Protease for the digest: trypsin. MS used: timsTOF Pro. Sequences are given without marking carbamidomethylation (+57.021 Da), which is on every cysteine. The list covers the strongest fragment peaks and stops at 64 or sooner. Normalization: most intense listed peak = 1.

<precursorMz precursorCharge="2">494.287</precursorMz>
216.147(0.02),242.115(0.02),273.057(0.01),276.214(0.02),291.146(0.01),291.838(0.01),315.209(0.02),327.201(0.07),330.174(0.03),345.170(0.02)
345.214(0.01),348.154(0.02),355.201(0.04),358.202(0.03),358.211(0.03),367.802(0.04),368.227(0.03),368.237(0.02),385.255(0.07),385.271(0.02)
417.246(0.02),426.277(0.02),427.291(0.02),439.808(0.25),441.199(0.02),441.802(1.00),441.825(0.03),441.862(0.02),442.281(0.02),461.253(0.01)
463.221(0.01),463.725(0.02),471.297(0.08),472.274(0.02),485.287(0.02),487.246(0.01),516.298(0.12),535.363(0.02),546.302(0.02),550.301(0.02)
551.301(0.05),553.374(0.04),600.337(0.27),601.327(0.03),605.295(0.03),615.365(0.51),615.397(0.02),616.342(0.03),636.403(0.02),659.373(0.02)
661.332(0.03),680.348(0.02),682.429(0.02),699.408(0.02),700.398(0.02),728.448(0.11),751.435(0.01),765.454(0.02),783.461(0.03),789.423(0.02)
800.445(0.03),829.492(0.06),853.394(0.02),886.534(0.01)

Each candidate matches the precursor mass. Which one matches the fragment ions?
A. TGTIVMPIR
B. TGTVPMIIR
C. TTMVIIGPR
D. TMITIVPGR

A - TGTIVMPIR. Matched b and y ions by option: 7 for A, 3 for B, 4 for C and 2 for D.

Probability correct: 99%
Peak annotations: 242.12 [b3-H2O] | 355.20 [b4-H2O] | 368.23 [y3-NH3] | 385.26 [y3] | 472.27 [b5] | 485.29 [precursor-H2O^2] | 516.30 [y4] | 615.37 [y5] | 728.45 [y6] | 829.49 [y7] | 886.53 [y8]
Probably mixed in: KPLTIETVEIGGPK/3 at m/z 494.62, with 553.37 [b5] | 600.34 [y6] | 699.41 [y7] | 783.46 [b7] | 800.45 [y8]